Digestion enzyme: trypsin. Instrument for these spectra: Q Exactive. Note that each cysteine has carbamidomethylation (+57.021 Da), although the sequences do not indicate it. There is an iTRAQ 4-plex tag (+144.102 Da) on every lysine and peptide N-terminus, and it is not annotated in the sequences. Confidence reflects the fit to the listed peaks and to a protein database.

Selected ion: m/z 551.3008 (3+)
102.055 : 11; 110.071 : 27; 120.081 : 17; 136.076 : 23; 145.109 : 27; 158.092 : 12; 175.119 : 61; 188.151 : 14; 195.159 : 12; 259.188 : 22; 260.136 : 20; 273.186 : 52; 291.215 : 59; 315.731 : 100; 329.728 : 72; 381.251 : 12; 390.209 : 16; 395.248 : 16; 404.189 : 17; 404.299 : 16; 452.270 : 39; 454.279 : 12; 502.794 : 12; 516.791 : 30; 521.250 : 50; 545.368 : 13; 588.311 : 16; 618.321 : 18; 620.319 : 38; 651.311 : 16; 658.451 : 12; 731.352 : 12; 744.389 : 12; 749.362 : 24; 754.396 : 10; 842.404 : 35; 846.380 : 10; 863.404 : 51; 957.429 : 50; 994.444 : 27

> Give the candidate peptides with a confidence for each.
KQLMNEVMNTR (near certain, 99%)

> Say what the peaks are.
Imm-E 102.06; intact tag 145.11; y1-NH3 158.09; y1 175.12; b2(2+) 273.19; b3(2+) 329.73; y3 390.21; b4(2+) 395.25; b5(2+) 452.27; b6(2+) 516.79; y4 521.25; b2 545.37; y5 620.32; b3 658.45; y6-H2O 731.35; y6 749.36; y7-NH3 846.38; y7 863.40; y8 994.44

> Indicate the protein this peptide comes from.
Cilia- and flagella-associated protein 53 (Cfap53, Q9D439), residues 387 to 397.

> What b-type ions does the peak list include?
b2, b3, b4, b5 and b6.

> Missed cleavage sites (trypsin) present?
Yes: after K1 (1 in all).

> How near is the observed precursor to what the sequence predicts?
We calculate m/z 551.3002, so the error is +1.0 ppm.